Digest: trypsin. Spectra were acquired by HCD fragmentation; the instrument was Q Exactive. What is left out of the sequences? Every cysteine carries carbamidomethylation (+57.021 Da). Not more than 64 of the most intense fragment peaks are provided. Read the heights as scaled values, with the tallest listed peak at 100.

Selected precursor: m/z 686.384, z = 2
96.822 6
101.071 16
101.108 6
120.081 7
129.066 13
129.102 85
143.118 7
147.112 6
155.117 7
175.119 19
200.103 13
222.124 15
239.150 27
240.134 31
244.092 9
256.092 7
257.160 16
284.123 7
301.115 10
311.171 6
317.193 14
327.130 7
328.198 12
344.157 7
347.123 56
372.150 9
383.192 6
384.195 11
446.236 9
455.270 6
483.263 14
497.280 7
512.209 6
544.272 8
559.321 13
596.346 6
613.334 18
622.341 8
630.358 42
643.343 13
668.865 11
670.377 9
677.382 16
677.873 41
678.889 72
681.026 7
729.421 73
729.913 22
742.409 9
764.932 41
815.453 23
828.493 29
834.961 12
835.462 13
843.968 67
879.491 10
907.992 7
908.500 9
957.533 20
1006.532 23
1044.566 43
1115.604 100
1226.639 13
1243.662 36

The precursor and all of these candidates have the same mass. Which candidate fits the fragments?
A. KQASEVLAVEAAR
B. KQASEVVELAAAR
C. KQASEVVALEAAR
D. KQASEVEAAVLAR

Choice C (KQASEVVALEAAR).

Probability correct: 99%
Annotated peaks:
Q immonium 101.07
a1 101.11
y1 175.12
int. QA 200.10
b2-H2O 239.15
b2-NH3 240.13
b2 257.16
b3-NH3 311.17
y3 317.19
b3 328.20
y4 446.24
b5 544.27
y5 559.32
y6-NH3 613.33
y12^2 622.34
y6 630.36
b6 643.34
p-H2O^2 677.38
p-NH3^2 677.87
y7 729.42
b7 742.41
y8 828.49
y9 957.53
y10 1044.57
y11 1115.60
y12-NH3 1226.64
y12 1243.66